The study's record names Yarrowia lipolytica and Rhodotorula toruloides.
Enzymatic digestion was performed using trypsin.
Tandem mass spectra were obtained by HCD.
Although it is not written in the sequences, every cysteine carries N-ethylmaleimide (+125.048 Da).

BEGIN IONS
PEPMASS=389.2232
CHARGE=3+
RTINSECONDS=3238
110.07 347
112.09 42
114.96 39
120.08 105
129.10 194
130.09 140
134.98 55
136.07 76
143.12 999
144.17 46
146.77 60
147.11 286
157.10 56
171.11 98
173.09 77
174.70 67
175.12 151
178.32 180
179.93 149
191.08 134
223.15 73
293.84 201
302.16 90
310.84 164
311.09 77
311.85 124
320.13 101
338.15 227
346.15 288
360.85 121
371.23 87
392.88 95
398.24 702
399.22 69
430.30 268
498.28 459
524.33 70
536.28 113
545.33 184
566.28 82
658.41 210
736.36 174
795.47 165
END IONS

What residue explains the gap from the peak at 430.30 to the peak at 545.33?
For a gap of 115.03, the match is aspartate (D), with residue mass 115.03.

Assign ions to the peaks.
ion	m/z
y1 +K	147.11
y4 +LGI	430.30
y5 +D	545.33
y6 +I	658.41
y7 +H	795.47
y7++	398.24
y9++ +AE	498.28
b2 +GI	171.11
b7	736.36
y1-H2O	129.10
y1-NH3	130.09
a2	143.12
int. AEH-H2O	320.13
int. AEH	338.15
int. IDLG	399.22
imm(H)	110.07

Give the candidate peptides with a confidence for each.
GIAEHIDLGIK
P(correct): 0.99
Lower-ranked matches: none found

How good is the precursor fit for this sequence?
-2.1 ppm, based on a calculated m/z of 389.2240.